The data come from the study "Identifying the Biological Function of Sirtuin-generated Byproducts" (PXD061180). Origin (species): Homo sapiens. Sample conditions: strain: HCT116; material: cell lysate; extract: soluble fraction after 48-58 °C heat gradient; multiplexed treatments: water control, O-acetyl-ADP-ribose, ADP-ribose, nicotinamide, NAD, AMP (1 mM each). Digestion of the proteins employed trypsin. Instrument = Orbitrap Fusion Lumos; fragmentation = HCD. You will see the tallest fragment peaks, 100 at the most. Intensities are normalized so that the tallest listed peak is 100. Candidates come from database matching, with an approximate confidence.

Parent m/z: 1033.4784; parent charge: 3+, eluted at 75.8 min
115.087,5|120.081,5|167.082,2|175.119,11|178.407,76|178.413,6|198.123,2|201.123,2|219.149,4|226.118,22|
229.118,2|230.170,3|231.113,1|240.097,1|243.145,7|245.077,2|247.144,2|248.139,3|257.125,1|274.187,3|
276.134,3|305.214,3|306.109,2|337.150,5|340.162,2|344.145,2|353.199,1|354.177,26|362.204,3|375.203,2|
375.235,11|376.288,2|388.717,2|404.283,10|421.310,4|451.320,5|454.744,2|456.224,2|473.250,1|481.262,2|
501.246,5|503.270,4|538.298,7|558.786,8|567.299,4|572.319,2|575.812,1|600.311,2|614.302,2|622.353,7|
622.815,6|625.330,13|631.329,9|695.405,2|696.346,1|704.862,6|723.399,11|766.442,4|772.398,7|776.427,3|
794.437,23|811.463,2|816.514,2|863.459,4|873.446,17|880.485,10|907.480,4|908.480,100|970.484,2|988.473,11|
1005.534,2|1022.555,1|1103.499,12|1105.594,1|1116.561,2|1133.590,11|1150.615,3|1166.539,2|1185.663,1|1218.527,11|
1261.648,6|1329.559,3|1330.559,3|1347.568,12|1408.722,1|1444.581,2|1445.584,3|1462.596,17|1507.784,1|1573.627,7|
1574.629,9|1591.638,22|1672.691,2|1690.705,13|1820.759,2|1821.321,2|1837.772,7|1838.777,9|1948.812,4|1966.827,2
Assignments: 175.119 -> y1 +R, 274.187 -> y2 +V, 375.235 -> y3 +T, 538.298 -> y4 +Y, 625.330 -> y5 +S, 772.398 -> y6 +F, 873.446 -> y7 +T, 988.473 -> y8 +D, 1103.499 -> y9 +D, 1218.527 -> y10 +D, 1347.568 -> y11 +E, 1462.596 -> y12 +D, 1591.638 -> y13 +E, 1690.705 -> y14 +V, 1837.772 -> y15 +F, 404.283 -> b1 +(tmtpro)-V, 622.353 -> b2 +W(diox), 723.399 -> b3 +T, 794.437 -> b4 +A, 908.480 -> b5 +N, 1005.534 -> b6 +P, 1133.590 -> b7 +Q, 1261.648 -> b8 +Q, 1408.722 -> b9 +F, 1507.784 -> b10 +V, 1329.559 -> y11-H2O, 1444.581 -> y12-H2O, 1573.627 -> y13-H2O, 1672.691 -> y14-H2O, 1820.759 -> y15-NH3, 1948.812 -> y16-NH3, 776.427 -> b4-H2O, 1116.561 -> b7-NH3, 376.288 -> a1, 695.405 -> a3, 766.442 -> a4, 880.485 -> a5, 1105.594 -> a7, 198.123 -> int(PQ-CO), 201.123 -> int(TV), 219.149 -> int(FV-CO), 226.118 -> int(PQ), 229.118 -> int(VE), 245.077 -> int(ED), 247.144 -> int(FV), 248.139 -> int(QF-CO), 257.125 -> int(QQ), 276.134 -> int(QF), 340.162 -> int(NPQ), 344.145 -> int(VED), 354.177 -> int(PQQ), 375.203 -> int(QFV), 501.246 -> int(PQQF), 600.311 -> int(PQQFV), 120.081 -> imm F, 305.214 -> tag ion, 1330.559 -> y11-H2O 13C, 1445.584 -> y12-H2O 13C, 1574.629 -> y13-H2O 13C, 1838.777 -> y15 13C
Proposed peptide: (tmtpro)-VW(diox)TANPQQFVEDEDDDTFSYTVR, fairly confident, 90%
Mods: a TMTpro tag on the N-terminus and dioxidation on W2
Molecular formula: C130[13C]7H197N31[15N]2O49
Theoretical neutral mass: 3097.4113 Da
Mass error: +0.7 ppm
Matched intensity: 72%
Backbone bonds with an ion: 22 of 22
Protein's organism: Homo sapiens
Precursor neutral mass: 3097.413 Da
Order taken from the database: none